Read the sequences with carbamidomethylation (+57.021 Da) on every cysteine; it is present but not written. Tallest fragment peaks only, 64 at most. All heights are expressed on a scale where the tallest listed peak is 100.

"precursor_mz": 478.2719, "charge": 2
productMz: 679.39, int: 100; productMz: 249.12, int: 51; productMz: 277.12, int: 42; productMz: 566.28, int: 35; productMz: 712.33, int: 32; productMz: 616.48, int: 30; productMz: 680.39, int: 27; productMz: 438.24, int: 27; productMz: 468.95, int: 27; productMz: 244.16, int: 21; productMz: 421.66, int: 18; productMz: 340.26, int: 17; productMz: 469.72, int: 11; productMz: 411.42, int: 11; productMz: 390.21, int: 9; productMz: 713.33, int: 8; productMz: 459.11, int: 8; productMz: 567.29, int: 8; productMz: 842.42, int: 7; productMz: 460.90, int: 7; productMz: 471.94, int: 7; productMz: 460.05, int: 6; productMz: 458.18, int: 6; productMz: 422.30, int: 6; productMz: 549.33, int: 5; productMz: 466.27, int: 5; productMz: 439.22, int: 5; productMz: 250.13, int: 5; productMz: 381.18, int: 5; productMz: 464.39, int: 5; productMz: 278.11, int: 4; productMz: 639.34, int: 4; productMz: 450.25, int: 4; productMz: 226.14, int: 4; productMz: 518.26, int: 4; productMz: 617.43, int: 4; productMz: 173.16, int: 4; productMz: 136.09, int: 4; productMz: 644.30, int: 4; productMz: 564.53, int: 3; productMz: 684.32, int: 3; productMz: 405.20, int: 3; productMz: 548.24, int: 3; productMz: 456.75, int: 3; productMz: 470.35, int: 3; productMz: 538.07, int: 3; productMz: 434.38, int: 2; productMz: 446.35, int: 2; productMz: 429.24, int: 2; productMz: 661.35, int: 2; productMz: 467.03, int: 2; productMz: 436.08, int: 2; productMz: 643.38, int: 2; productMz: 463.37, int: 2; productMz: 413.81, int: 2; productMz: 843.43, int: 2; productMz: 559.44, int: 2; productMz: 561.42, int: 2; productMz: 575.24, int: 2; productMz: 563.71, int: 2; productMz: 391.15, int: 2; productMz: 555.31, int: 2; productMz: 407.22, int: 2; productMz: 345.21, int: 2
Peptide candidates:
1) LYLQGHPK, 0.99
Molecular formula: C45H70N12O11
Monoisotopic mass: 954.5287 Da
Precursor error: +0.6 ppm
Intensity explained: 73%
Cleavages seen: 6 of 7
Precursor neutral mass: 954.529 Da
Residues the ladder does not order: P7-K8
Fragment matches:
m/z 136.09: immonium Y
m/z 226.14: y2-H2O+
m/z 244.16: y2+
m/z 249.12: a2+
m/z 277.12: b2+
m/z 340.26: y6++
m/z 381.18: y3+
m/z 390.21: b3+
m/z 391.15: b3+ 13C
m/z 421.66: y7++
m/z 438.24: y4+
m/z 439.22: y4+ 13C
m/z 468.95: precursor-H2O++
m/z 518.26: b4+
m/z 548.24: y5-H2O+
m/z 549.33: y5-NH3+
m/z 566.28: y5+
m/z 567.29: y5+ 13C
m/z 575.24: b5+
m/z 661.35: y6-H2O+
m/z 679.39: y6+
m/z 680.39: y6+ 13C
m/z 684.32: a6+
m/z 712.33: b6+
m/z 713.33: b6+ 13C
m/z 842.42: y7+
m/z 843.43: y7+ 13C

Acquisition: Sample conditions: run type: standard; material: synthetic tryptic peptide pool. How were the spectra acquired? On Orbitrap Fusion ETD, using CID. MS2 resolution: low (0.5 m/z tolerance). Source: synthetic peptides.